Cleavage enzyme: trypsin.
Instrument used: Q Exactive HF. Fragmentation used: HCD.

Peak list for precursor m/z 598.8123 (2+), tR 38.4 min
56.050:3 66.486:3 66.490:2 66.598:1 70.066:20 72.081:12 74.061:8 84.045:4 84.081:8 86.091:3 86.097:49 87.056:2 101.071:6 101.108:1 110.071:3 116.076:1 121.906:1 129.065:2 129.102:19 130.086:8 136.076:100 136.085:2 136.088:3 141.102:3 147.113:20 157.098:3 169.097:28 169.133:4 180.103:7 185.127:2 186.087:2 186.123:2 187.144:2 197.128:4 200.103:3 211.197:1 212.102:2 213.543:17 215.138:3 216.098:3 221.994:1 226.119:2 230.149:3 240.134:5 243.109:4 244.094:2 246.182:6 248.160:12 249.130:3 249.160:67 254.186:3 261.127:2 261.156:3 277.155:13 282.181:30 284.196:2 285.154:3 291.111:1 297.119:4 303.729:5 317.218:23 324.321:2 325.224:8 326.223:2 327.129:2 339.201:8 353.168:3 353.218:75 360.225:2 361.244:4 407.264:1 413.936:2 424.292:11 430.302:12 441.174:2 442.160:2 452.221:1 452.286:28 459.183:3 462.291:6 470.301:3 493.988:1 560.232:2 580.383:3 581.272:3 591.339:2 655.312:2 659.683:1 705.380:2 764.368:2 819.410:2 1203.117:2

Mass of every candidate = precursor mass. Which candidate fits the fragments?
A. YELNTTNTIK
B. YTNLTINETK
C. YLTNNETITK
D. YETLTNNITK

Option C. The matched b and y ions number 3 for A, 3 for B, 8 for C and 3 for D.

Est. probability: 0.99
Labelled peaks: 74.06 -> imm. T, 84.05 -> imm. E-H2O, 84.08 -> imm. K-NH3, 86.10 -> imm. L/I, 87.06 -> imm. N, 101.11 -> imm. K, 129.10 -> y1-H2O, 130.09 -> y1-NH3, 136.08 -> imm. Y, 147.11 -> y1, 230.15 -> y2-H2O, 248.16 -> y2, 249.16 -> a2, 277.16 -> b2, 361.24 -> y3, 452.22 -> y8-NH3++, 459.18 -> int TNNE, 462.29 -> y4, 591.34 -> y5, 705.38 -> y6, 819.41 -> y7